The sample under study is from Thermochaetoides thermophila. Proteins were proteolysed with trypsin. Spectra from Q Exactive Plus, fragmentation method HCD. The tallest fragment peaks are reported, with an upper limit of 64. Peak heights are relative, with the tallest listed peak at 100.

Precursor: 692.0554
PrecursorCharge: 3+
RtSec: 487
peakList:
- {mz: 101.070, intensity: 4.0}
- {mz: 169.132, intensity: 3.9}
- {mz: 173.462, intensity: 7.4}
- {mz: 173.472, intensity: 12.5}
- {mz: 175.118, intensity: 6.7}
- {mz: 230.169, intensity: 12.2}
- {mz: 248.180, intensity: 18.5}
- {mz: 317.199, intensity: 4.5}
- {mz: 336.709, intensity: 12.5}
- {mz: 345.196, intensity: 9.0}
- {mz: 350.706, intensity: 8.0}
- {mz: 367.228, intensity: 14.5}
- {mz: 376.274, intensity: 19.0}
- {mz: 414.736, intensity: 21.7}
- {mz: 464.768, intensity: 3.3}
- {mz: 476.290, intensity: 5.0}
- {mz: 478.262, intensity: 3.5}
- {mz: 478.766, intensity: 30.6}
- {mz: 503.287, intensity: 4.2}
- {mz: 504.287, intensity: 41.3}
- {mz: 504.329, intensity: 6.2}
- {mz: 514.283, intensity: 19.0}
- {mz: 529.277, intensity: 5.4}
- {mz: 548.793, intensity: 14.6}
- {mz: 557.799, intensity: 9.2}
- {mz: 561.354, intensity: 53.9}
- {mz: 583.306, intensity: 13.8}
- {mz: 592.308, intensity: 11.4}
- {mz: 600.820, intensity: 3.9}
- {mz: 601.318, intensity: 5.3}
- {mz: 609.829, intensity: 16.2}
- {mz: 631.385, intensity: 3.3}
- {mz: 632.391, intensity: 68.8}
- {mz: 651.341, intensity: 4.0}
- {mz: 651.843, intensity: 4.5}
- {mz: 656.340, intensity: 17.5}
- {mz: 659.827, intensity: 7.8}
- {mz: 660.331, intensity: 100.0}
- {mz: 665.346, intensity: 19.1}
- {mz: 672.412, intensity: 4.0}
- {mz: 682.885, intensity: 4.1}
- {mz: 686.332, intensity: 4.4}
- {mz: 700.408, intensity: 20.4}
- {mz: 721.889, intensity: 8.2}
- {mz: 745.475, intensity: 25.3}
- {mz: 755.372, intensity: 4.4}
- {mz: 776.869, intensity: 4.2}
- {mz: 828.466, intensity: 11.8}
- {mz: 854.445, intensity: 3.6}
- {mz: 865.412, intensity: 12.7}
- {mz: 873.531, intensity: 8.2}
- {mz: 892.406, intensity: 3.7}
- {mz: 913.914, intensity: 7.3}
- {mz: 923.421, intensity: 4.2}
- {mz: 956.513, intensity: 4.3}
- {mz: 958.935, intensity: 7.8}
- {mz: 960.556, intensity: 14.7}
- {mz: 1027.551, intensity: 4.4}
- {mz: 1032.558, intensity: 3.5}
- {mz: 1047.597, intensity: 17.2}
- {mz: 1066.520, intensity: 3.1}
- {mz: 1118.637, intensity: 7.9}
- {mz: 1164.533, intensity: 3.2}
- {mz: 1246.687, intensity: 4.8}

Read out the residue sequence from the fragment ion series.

With a charge of 3+, the precursor at m/z 692.0554 amounts to 2073.144 Da as a neutral molecule.

y series, read from the C-terminus, beginning at water plus a proton (19.018):
y1 376.274: +357.256 = K(+229.16)
y2 504.329: +128.055 = Q
y3 561.354: +57.025 = G
y4 632.391: +71.037 = A
y5 745.475: +113.084 = L/I
y6 873.531: +128.056 = Q
y7 960.556: +87.025 = S
y8 1047.597: +87.041 = S
y9 1118.637: +71.040 = A
y10 1246.687: +128.050 = Q
From the final y ion to the whole peptide (MH+): 827.46 = an unresolved gap

b series | from N-terminus | start H+ (1.007):
b1 367.228: +366.221 = H with the terminal +229.16
b2 504.287: +137.059 = H
b4 700.408: +196.121 = maybe P + V; order not shown
b5 828.466: +128.058 = Q
b6 956.513: +128.047 = Q
b7 1027.551: +71.038 = A

These steps get as far as [TMT6plex]-HH<196.121>QQASSQLAGQK[TMT6plex], leaving the gaps open. Each L may be isoleucine.

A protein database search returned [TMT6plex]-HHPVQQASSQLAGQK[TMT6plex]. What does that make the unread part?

196.121: PV, 196.121 by calculation
The whole peptide comes to 2073.149 Da, against 2073.144 measured.

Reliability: firm
Labelled peaks:
ion	m/z
imm(Q)	101.070
whole tag	230.169
b4++	350.706
b1+	367.228
y1+	376.274
b5++	414.736
a2+	476.290
b6++	478.766
b2+	504.287
y2+	504.329
b7++	514.283
b8-H2O++	548.793
b8++	557.799
y3+	561.354
b9-H2O++	592.308
b9++	601.318
y4+	632.391
b10-H2O++	656.340
b10++	665.346
a4+	672.412
b4+	700.408
b11++	721.889
y5+	745.475
b5+	828.466
y6+	873.531
b6+	956.513
y7+	960.556
b7+	1027.551
y8+	1047.597
y9+	1118.637
y10+	1246.687